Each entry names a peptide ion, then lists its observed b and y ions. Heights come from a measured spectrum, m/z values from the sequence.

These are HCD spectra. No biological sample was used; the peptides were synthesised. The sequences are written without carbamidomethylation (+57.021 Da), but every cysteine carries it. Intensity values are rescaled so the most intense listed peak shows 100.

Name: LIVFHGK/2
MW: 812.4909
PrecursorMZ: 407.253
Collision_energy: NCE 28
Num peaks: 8
147.113 36 y1
204.134 11 y2
227.175 16 b2
341.193 25 y3
350.711 6 y6²⁺
488.262 21 y4
587.330 100 y5
700.414 20 y6

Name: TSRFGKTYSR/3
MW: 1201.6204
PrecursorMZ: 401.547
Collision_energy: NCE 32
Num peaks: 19
175.119 35 y1
189.087 5 b2
213.111 2 y3²⁺
262.151 47 y2
263.635 3 y4²⁺
339.190 6 b6²⁺
345.188 18 b3
389.714 9 b7²⁺
425.214 95 y3
429.727 3 y7²⁺
492.257 4 b4
507.778 10 y8²⁺
526.262 100 y4
549.278 23 b5
551.294 67 y9²⁺
654.357 4 y5
677.373 38 b6
711.378 7 y6
858.447 5 y7

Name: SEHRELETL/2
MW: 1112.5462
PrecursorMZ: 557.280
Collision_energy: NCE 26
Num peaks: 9
132.102 21 y1
233.150 57 y2
441.209 67 b7²⁺
449.243 53 y7²⁺
491.733 100 b8²⁺
752.369 20 b6
881.411 56 b7
897.479 13 y7
982.459 20 b8

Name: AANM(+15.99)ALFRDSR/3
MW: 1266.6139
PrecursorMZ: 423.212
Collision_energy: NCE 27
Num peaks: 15
143.081 24 b2
175.119 2 y1
257.124 3 b3
262.151 67 y2
267.143 2 y4²⁺
340.677 8 y5²⁺
377.178 2 y3
397.219 14 y6²⁺
404.160 1 b4
432.738 25 y7²⁺
506.256 25 y8²⁺
533.279 1 y4
563.277 100 y9²⁺
598.796 38 y10²⁺
680.347 1 y5

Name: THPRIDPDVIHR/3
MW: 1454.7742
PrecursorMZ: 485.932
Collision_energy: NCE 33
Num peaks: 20
156.593 1 y2²⁺
175.119 12 y1
239.114 30 b2
246.638 1 b4²⁺
312.178 3 y2
360.693 5 b6²⁺
368.709 2 y6²⁺
425.262 4 y3
466.733 2 b8²⁺
524.330 12 y4
560.815 1 y9²⁺
609.341 100 y10²⁺
639.357 3 y5
677.871 1 y11²⁺
720.379 3 b6
736.410 27 y6
851.437 1 y7
932.458 2 b8
964.521 1 y8
1031.527 1 b9

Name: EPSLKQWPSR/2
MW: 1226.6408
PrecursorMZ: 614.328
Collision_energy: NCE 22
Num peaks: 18
175.119 5 y1
227.103 2 b2
262.151 1 y2
314.135 1 b3
359.204 20 y3
401.222 3 y6²⁺
427.219 2 b4
457.764 2 y7²⁺
501.280 29 y8²⁺
545.283 19 y4
549.806 100 y9²⁺
555.314 3 b5
673.342 24 y5
683.372 3 b6
801.437 12 y6
869.452 3 b7
914.521 3 y7
1001.553 5 y8

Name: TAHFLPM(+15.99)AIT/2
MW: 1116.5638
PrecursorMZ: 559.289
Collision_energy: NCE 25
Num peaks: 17
120.066 4 y1
173.092 1 b2
233.150 6 y2
304.187 1 y3
310.151 2 b3
334.182 2 b6²⁺
407.699 29 b7²⁺
443.218 100 b8²⁺
457.219 3 b4
499.760 12 b9²⁺
548.275 7 y5
570.303 17 b5
661.359 1 y6
667.356 1 b6
814.392 11 b7
885.429 64 b8
998.513 4 b9

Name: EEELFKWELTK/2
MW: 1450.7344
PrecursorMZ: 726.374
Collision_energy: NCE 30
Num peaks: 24
147.113 51 y1
248.160 72 y2
259.092 50 b2
361.245 33 y3
388.135 68 b3
402.734 2 y6²⁺
476.269 9 y7²⁺
490.287 22 y4
501.219 21 b4
532.811 21 y8²⁺
597.332 51 y9²⁺
648.288 10 b5
661.853 28 y10²⁺
676.366 78 y5
776.383 4 b6
804.461 76 y6
951.530 100 y7
962.462 11 b7
1064.614 39 y8
1091.504 17 b8
1193.656 29 y9
1204.589 14 b9
1305.636 5 b10
1322.699 1 y10

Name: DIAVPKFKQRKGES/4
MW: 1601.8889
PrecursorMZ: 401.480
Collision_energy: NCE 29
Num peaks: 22
106.050 10 y1
229.118 5 b2
300.155 2 b3
343.203 1 b9³⁺
386.224 1 b7²⁺
402.231 72 y10³⁺
416.735 2 y7²⁺
435.254 7 y11³⁺
456.942 1 b12³⁺
458.933 13 y12³⁺
490.270 10 y8²⁺
496.277 3 b5
496.628 2 y13³⁺
499.956 2 b13³⁺
554.317 11 y9²⁺
576.310 1 y5
602.844 100 y10²⁺
652.378 2 y11²⁺
687.896 2 y12²⁺
704.369 3 y6
832.464 2 y7
979.532 4 y8

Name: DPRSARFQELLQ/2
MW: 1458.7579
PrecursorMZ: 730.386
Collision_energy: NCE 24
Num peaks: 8
147.076 1 y1
260.160 1 y2
544.268 1 b9²⁺
600.810 1 b10²⁺
624.346 1 y10²⁺
657.352 1 b11²⁺
672.873 100 y11²⁺
1091.584 1 y9

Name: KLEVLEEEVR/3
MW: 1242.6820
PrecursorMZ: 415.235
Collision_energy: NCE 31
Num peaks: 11
175.119 86 y1
242.186 19 b2
274.187 55 y2
371.229 20 b3
403.230 62 y3
470.297 82 b4
532.273 100 y4
583.381 29 b5
661.315 68 y5
712.424 12 b6
774.399 4 y6

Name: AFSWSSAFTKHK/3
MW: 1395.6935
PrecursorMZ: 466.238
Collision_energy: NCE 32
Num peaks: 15
147.113 16 y1
219.113 38 b2
284.172 41 y2
306.145 16 b3
409.730 5 y7²⁺
412.267 5 y3
453.246 22 y8²⁺
513.314 16 y4
546.285 19 y9²⁺
589.801 33 y10²⁺
660.383 24 y5
663.336 3 y11²⁺
731.420 21 y6
818.452 38 y7
905.484 100 y8

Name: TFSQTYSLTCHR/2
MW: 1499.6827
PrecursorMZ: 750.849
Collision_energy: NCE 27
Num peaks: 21
175.119 13 y1
249.123 43 b2
312.178 8 y2
336.155 9 b3
464.214 5 b4
472.209 18 y3
519.245 9 y8²⁺
565.262 14 b5
573.256 39 y4
583.275 17 y9²⁺
626.791 100 y10²⁺
686.340 25 y5
700.325 19 y11²⁺
728.325 4 b6
773.372 84 y6
936.436 86 y7
1029.489 2 b9
1037.483 81 y8
1165.542 16 y9
1252.574 54 y10
1326.578 3 b11